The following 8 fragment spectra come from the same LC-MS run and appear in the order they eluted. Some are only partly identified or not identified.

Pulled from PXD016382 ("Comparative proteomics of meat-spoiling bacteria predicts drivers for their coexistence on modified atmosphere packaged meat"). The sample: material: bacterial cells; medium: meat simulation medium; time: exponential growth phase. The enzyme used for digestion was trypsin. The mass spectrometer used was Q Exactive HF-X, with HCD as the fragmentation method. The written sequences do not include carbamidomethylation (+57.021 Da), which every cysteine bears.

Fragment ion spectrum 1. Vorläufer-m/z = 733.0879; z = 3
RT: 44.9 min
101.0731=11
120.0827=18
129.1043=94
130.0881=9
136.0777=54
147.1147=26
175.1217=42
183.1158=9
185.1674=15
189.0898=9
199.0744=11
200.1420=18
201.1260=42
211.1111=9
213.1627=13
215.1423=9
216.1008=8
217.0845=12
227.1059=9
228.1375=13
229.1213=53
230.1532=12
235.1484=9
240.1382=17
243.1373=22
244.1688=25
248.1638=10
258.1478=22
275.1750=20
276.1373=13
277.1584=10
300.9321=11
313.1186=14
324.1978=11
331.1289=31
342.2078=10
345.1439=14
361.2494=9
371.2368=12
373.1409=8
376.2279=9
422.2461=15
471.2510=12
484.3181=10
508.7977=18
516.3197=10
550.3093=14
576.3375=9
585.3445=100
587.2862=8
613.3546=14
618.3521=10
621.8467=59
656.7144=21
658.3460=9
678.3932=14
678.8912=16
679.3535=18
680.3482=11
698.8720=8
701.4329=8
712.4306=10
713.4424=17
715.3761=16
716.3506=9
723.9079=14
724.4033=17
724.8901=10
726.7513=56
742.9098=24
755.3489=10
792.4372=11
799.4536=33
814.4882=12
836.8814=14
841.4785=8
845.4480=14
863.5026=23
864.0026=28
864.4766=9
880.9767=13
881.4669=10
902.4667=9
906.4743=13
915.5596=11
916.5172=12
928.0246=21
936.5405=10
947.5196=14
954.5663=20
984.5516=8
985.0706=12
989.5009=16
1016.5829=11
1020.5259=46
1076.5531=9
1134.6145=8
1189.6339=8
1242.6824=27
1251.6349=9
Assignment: EVIEKLELPETTTKPVVDR with an M+1 precursor (confidence 0.99)
Modified residues: none; Calculated monoisotopic mass: 2195.2049 Da; Share of listed intensity explained: 41%
Assigned peaks:
175.1217 → y1
201.1260 → a2
211.1111 → b2-H2O
229.1213 → b2
324.1978 → b3-H2O
342.2078 → b3
371.2368 → internal-IEK
471.2510 → b4
484.3181 → internal-IEKL
508.7977 → y9++
585.3445 → y5
621.8467 → y11++
656.7144 → y17+++
658.3460 → internal-PETTTK
678.3932 → y12++
678.8912 → y12++ isotope
712.4306 → b6
713.4424 → y6
726.7513 → prec-H2O+++
742.9098 → y13++
799.4536 → y14++
814.4882 → y7
841.4785 → b7
863.5026 → y15++
864.0026 → y15++ isotope
928.0246 → y16++
936.5405 → b8-H2O
954.5663 → b8
1016.5829 → y9
1242.6824 → y11

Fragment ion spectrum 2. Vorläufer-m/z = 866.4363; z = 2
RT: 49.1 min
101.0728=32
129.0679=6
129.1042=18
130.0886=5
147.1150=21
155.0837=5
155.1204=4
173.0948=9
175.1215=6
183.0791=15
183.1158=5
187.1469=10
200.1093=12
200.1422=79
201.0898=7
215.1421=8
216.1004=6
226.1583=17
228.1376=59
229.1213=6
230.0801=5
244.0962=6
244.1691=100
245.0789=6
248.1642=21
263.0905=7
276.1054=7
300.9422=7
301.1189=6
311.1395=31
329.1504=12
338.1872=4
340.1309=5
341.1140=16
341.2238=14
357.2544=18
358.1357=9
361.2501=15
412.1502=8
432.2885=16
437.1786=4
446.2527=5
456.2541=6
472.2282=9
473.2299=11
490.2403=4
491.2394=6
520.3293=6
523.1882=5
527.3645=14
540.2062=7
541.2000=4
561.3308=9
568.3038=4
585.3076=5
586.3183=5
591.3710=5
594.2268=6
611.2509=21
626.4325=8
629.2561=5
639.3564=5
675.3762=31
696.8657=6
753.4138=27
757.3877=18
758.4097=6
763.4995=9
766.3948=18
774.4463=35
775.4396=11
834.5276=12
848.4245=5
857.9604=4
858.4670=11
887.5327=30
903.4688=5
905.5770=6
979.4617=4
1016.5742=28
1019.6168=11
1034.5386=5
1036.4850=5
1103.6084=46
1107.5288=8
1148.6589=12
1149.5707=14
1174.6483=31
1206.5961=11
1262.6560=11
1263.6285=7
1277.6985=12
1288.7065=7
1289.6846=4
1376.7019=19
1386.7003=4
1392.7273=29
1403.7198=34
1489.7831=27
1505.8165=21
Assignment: EAQNN[Deamidated]ASEIVNEALTK (confidence 0.60); or EAQN[Deamidated]NASEIVNEALTK (confidence 0.40)
Assigned peaks for the leading candidate:
101.0728 → immonium Q
129.1042 → y1-H2O
130.0886 → y1-NH3
147.1150 → y1
173.0948 → a2
183.0791 → b2-H2O
201.0898 → b2
248.1642 → y2
301.1189 → internal-NN[Deamidated]A
311.1395 → b3-H2O
329.1504 → b3
361.2501 → y3
432.2885 → y4
456.2541 → internal-EIVN
541.2000 → b5-NH3
561.3308 → y5
611.2509 → b6-H2O
629.2561 → b6
675.3762 → y6
757.3877 → y14-H2O++
766.3948 → y14++
774.4463 → y7
887.5327 → y8
1016.5742 → y9
1103.6084 → y10
1174.6483 → y11
1289.6846 → y12
1386.7003 → y13-NH3
1403.7198 → y13

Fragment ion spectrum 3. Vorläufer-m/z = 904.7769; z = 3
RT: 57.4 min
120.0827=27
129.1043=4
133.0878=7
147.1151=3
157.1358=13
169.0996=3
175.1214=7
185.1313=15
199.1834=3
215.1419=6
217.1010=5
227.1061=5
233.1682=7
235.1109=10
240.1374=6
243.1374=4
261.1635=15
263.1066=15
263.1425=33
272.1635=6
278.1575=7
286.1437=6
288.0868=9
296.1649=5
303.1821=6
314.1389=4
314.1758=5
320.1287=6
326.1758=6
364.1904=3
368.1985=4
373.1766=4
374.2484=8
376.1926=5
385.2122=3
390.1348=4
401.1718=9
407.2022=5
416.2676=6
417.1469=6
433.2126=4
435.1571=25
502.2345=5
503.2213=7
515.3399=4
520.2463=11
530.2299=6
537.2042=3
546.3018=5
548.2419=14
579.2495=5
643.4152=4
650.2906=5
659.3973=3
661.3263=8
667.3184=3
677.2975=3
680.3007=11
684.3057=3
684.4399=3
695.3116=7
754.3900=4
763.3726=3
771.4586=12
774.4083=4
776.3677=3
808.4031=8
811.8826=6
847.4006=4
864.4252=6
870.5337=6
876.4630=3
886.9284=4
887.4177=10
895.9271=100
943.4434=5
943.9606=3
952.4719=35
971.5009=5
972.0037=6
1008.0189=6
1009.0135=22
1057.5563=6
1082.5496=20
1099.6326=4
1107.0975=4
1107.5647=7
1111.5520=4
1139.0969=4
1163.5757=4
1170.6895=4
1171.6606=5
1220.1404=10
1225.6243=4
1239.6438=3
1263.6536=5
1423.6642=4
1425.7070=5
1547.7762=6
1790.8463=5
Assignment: FDGDLFLLPAAQNSDKDAITGDEMK with an M+1 precursor (confidence 0.99)
Modified residues: none; Calculated monoisotopic mass: 2710.2796 Da; Share of listed intensity explained: 64%
Assigned peaks:
120.0827 → immonium F
129.1043 → y1-H2O
147.1151 → y1
157.1358 → internal-AI-CO
169.0996 → internal-PA
185.1313 → internal-AI
215.1419 → internal-IT
233.1682 → internal-LF-CO
235.1109 → a2
240.1374 → internal-PAA
261.1635 → internal-LF
263.1066 → b2
272.1635 → internal-ITG
278.1575 → y2
286.1437 → internal-GDL
288.0868 → internal-DGD
320.1287 → b3
368.1985 → internal-PAAQ
374.2484 → internal-LFL
376.1926 → internal-DLF
401.1718 → internal-DGDL
407.2022 → y3
417.1469 → b4-H2O
433.2126 → internal-GDLF
435.1571 → b4
520.2463 → a5
530.2299 → b5-H2O
548.2419 → b5
579.2495 → y5
667.3184 → a6
677.2975 → b6-H2O
680.3007 → y6
695.3116 → b6
776.3677 → y14++
808.4031 → b7
811.8826 → y15++
847.4006 → y16++
864.4252 → y8
886.9284 → y17-H2O++
887.4177 → y17-NH3++
895.9271 → y17++
943.9606 → y18-NH3++
952.4719 → y18++
1009.0135 → y19++
1082.5496 → y20++
1139.0969 → y21++
1423.6642 → y13
1790.8463 → y17

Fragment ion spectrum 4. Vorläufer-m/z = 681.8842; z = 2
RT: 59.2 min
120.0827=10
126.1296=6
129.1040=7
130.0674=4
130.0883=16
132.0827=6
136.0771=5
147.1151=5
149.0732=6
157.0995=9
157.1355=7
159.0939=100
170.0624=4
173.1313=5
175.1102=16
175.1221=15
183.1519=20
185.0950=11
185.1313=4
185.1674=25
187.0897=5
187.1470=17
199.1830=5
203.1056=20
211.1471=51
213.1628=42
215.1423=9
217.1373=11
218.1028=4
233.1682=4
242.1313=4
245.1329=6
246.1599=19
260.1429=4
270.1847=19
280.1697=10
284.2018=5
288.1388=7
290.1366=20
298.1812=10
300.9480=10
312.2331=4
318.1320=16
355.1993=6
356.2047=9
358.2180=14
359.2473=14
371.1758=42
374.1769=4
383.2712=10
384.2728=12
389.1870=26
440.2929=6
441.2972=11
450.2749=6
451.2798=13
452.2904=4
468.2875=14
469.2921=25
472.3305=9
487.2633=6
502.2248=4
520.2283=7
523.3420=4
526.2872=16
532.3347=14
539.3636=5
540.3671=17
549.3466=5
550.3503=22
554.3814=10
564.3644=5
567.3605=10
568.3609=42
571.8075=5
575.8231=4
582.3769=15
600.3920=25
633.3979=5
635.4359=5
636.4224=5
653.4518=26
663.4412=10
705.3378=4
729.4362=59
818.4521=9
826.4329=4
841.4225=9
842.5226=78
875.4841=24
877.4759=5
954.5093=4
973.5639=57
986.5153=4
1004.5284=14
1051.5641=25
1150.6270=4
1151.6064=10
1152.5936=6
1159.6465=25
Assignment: TTWMIEQIIAR with an M+1 precursor (confidence 0.90)
Modified residues: none; Calculated monoisotopic mass: 1360.7173 Da; Share of listed intensity explained: 38%
Assigned peaks:
159.0939 → immonium W
175.1102 → a2
175.1221 → y1
185.0950 → b2-H2O
203.1056 → b2
246.1599 → y2
359.2473 → y3
371.1758 → b3-H2O
374.1769 → internal-MIE
389.1870 → b3
472.3305 → y4
502.2248 → b4-H2O
520.2283 → b4
571.8075 → y9-NH3++
600.3920 → y5
729.4362 → y6
842.5226 → y7
973.5639 → y8
1159.6465 → y9

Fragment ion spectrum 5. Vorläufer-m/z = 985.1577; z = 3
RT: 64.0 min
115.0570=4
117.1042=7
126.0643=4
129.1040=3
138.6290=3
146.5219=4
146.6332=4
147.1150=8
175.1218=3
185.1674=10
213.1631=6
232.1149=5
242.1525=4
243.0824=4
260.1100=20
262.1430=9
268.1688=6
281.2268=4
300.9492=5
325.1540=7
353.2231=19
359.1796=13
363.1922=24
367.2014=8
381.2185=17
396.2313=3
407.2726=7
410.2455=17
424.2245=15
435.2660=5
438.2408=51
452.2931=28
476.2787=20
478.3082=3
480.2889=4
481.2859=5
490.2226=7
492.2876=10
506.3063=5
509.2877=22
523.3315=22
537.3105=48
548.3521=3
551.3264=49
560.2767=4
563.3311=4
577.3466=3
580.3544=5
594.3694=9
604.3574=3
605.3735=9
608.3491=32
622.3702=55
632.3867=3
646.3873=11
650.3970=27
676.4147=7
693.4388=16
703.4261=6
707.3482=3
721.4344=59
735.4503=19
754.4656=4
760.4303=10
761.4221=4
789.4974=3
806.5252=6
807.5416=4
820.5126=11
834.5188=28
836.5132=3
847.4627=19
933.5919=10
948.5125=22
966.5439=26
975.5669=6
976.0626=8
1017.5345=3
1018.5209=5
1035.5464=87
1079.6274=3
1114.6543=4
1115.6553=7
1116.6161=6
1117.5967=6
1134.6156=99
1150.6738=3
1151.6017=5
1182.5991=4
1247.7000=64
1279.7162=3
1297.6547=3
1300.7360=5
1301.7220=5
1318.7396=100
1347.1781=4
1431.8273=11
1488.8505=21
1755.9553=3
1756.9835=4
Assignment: VCVMVNSLMHN[Deamidated]QQMEAIPDYLAFLK with an M+1 precursor (confidence 0.25); or VCVMVNSLMHNQQ[Deamidated]MEAIPDYLAFLK with an M+1 precursor (confidence 0.20); or VCVMVN[Deamidated]SLMHNQQMEAIPDYLAFLK with an M+1 precursor (confidence 0.20); or VCVMVNSLMHNQ[Deamidated]QMEAIPDYLAFLK with an M+1 precursor (confidence 0.10); or anything else (confidence 0.25)
Assigned peaks for the leading candidate:
129.1040 → y1-H2O
147.1150 → y1
232.1149 → a2
260.1100 → b2
359.1796 → b3
407.2726 → y3
478.3082 → y4
490.2226 → b4
754.4656 → y6
966.5439 → y8
1079.6274 → y9
1150.6738 → y10
1182.5991 → y20++
1279.7162 → y11
1297.6547 → y22++
1347.1781 → y23++

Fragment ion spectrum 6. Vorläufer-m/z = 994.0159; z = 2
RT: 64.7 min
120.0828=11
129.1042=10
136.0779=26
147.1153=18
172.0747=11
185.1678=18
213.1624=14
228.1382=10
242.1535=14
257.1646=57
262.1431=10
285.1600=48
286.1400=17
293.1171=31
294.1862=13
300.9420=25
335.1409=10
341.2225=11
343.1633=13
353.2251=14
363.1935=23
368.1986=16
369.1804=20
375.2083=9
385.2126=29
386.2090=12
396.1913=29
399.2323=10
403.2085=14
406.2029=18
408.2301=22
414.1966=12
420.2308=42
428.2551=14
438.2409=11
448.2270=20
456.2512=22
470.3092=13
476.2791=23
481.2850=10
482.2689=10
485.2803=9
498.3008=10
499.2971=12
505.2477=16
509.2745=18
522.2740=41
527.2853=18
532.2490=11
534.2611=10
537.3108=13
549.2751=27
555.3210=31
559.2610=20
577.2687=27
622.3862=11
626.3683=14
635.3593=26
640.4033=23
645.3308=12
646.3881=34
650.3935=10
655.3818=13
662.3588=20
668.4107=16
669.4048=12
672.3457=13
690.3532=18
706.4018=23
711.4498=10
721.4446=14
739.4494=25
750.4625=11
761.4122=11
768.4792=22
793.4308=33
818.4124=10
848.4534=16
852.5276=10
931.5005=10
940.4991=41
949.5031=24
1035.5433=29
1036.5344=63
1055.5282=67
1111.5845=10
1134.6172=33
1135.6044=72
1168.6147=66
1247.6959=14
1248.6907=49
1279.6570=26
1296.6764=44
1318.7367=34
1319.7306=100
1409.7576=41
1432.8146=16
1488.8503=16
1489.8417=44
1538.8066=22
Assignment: GGGLYELQLDFSALNNFK with an M+1 precursor (confidence 0.99)
Modified residues: none; Calculated monoisotopic mass: 1984.9894 Da; Share of listed intensity explained: 41%
Assigned peaks:
120.0828 → immonium F
129.1042 → y1-H2O
136.0779 → immonium Y
147.1153 → y1
172.0747 → b3
228.1382 → internal-GGL
257.1646 → a4
285.1600 → b4
294.1862 → y2
386.2090 → internal-SALN
406.2029 → internal-LYE
408.2301 → y3
420.2308 → a5
448.2270 → b5
505.2477 → y4-NH3
522.2740 → y4
534.2611 → internal-YELQ
549.2751 → a6
559.2610 → b6-H2O
577.2687 → b6
635.3593 → y5
662.3588 → a7
672.3457 → b7-H2O
690.3532 → b7
706.4018 → y6
793.4308 → y7
818.4124 → b8
931.5005 → b9
940.4991 → y8
1055.5282 → y9
1168.6147 → y10
1279.6570 → y11-NH3
1296.6764 → y11
1409.7576 → y12
1538.8066 → y13

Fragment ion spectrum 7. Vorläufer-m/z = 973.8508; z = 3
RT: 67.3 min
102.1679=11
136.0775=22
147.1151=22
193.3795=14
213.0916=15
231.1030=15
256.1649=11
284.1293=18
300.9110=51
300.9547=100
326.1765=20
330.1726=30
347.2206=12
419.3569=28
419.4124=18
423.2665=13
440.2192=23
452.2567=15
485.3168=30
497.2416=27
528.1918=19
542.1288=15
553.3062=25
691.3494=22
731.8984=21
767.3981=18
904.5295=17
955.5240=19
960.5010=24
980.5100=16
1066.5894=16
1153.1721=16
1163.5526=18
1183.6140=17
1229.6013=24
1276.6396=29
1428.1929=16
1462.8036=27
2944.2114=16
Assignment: LPDLNPFYPDGINPADLYVMHLYIK with an M+1 precursor (confidence 0.85); or anything else (confidence 0.15)
Modified residues: none; Calculated monoisotopic mass: 2917.4724 Da; Share of listed intensity explained: 34%
Assigned peaks:
136.0775 → immonium Y
147.1151 → y1
284.1293 → internal-PAD
326.1765 → b3
423.2665 → y3
440.2192 → internal-PDLN
497.2416 → internal-PDGIN
553.3062 → b5
731.8984 → y12++
960.5010 → b8
1066.5894 → y8
1183.6140 → y20++
1229.6013 → b11
1462.8036 → y12

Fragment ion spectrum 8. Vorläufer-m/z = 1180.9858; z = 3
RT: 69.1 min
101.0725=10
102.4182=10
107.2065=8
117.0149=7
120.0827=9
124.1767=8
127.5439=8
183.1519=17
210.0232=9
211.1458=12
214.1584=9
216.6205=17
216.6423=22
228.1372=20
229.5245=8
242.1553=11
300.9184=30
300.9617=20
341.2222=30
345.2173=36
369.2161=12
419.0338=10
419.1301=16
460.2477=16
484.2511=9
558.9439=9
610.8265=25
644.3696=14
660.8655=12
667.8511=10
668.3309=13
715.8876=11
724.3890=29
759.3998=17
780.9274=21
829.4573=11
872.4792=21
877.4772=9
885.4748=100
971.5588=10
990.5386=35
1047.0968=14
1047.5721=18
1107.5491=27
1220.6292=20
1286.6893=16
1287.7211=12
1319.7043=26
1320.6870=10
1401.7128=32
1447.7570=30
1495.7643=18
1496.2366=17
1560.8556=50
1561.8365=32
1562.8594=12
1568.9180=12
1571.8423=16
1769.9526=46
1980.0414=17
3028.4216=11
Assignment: LNQDETVHGILVQLPLPTGIDSDLVLDAIDPTK with an M+1 precursor (confidence 0.99)
Modified residues: none; Calculated monoisotopic mass: 3538.8770 Da; Share of listed intensity explained: 65%
Assigned peaks:
101.0725 → immonium Q
183.1519 → internal-LP-CO
211.1458 → internal-LP
228.1372 → b2
341.2222 → internal-LVQ
345.2173 → y3
369.2161 → internal-LPTG
460.2477 → y4
610.8265 → b11++
644.3696 → y6
715.8876 → b13-NH3++
724.3890 → b13++
759.3998 → y7
780.9274 → b14++
829.4573 → b15++
872.4792 → y8
877.4772 → b16-NH3++
885.4748 → y17++
971.5588 → y9
990.5386 → y19++
1047.0968 → y20++
1107.5491 → b10
1220.6292 → b11
1286.6893 → y12
1319.7043 → b12
1401.7128 → y13
1447.7570 → b13
1560.8556 → b14
1571.8423 → y15
1769.9526 → y17
1980.0414 → y19